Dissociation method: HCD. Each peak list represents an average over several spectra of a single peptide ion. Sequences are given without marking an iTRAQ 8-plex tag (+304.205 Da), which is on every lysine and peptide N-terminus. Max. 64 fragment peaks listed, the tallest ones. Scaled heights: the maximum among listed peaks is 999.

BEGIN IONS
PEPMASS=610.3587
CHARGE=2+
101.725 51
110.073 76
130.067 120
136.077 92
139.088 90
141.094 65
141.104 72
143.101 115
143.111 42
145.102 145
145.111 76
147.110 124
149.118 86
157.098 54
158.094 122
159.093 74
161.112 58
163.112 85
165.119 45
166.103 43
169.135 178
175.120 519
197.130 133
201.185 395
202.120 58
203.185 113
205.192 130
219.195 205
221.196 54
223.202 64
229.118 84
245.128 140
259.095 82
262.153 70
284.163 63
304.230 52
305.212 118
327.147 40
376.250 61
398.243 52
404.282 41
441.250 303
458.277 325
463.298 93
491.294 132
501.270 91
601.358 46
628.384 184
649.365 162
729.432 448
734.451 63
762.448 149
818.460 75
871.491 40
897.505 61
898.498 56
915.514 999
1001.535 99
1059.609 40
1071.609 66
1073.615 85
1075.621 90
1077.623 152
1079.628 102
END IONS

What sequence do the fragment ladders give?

Given a precursor m/z of 610.3587 and a charge of 2+, the neutral mass equals 1218.703 Da.

We read the y series from the C-terminus, starting from water plus a proton (19.018):
y1 175.120: +156.102 = R
y2 262.153: +87.033 = S
y4 458.277: +196.124 = a mass that would fit P + V
y6 628.384: +170.107 = a mass that would fit A + V, or G + L/I
y7 729.432: +101.048 = T
Step from the last y ion to MH+: 490.28 = W with the terminal +304.21

b ions in order from the N-terminus, measured from a proton (1.007):
b1 491.294: +490.287 = W with the terminal +304.21
b3 649.365: +158.071 = a mass that would fit A + S, or G + T
b4 762.448: +113.083 = L/I

From b 649.365, y 628.384 and the neutral mass: 57.03 = G

Partial sequence: WTGL[gap 196.124]SR. Leu and Ile weigh the same, so both are written L.

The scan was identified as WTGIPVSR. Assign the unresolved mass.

196.124 = PV (calculated 196.121)
Calculated mass 1218.703 Da; observed 1218.703 Da.

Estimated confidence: 99%
Fragment ions: 175.120 y1, 729.432 y7, 458.277 y4, 441.250 y4-NH3, 628.384 y6, 649.365 b3, 762.448 b4, 245.128 y2-NH3, 491.294 b1, 158.094 y1-NH3, 305.212 tag ion, 463.298 a1, 159.093 imm W, 262.153 y2, 284.163 internal PVS, 734.451 a4, 601.358 precursor-H2O^2